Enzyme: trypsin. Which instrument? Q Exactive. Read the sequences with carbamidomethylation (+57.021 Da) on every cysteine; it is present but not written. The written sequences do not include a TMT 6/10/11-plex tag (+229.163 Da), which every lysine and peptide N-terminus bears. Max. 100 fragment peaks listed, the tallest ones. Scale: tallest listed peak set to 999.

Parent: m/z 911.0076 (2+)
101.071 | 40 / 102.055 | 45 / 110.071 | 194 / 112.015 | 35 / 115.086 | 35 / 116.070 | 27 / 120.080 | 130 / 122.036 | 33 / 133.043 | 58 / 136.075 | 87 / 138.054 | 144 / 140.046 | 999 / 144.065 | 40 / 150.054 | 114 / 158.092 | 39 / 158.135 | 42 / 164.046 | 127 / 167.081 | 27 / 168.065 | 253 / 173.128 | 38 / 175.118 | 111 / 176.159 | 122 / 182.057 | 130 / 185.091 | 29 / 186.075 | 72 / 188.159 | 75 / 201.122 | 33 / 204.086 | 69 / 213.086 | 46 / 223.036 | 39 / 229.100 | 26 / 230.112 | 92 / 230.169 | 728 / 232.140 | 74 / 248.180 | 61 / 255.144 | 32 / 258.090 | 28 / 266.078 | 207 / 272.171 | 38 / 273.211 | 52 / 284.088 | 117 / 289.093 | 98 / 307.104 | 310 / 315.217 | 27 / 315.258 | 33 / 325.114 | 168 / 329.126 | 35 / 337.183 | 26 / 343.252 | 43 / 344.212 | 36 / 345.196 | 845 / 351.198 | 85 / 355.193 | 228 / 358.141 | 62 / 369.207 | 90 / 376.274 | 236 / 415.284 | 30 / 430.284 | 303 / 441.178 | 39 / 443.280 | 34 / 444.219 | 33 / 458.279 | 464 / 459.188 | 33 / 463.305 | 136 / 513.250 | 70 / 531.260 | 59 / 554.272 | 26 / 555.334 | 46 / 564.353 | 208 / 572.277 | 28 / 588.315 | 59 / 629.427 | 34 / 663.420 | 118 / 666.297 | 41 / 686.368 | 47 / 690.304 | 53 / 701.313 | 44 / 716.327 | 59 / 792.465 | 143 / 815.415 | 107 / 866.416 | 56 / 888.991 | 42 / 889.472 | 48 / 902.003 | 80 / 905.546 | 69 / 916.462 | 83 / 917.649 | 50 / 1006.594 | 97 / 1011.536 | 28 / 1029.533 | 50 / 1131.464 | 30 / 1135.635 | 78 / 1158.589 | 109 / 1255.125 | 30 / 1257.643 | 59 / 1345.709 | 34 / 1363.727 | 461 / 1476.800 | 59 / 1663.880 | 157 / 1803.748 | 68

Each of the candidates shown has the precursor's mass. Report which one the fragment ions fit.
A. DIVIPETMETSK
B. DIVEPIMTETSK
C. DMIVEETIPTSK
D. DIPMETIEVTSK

The answer is D, DIPMETIEVTSK. Matched b and y ions stand at 8 for A, 9 for B, 6 for C and 18 for D.

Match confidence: 99%
Marked peaks: 345.196 is b1 | 230.169 is cleaved tag | 458.279 is b2 | 1363.727 is y10 | 430.284 is a2 | 376.274 is y1 | 564.353 is y3 | 792.465 is y5 | 463.305 is y2 | 663.420 is y4 | 1158.589 is b8 | 815.415 is b5 | 1006.594 is y7 | 916.462 is b6 | 902.003 is precursor-H2O(2+) | 1135.635 is y8 | 905.546 is y6 | 358.141 is int. PME | 1257.643 is b9 | 1476.800 is y11 | 686.368 is b4 | 555.334 is b3 | 102.055 is immonium E | 701.313 is int. PMETIE | 1345.709 is y10-H2O | 459.188 is int. PMET | 1011.536 is b7-H2O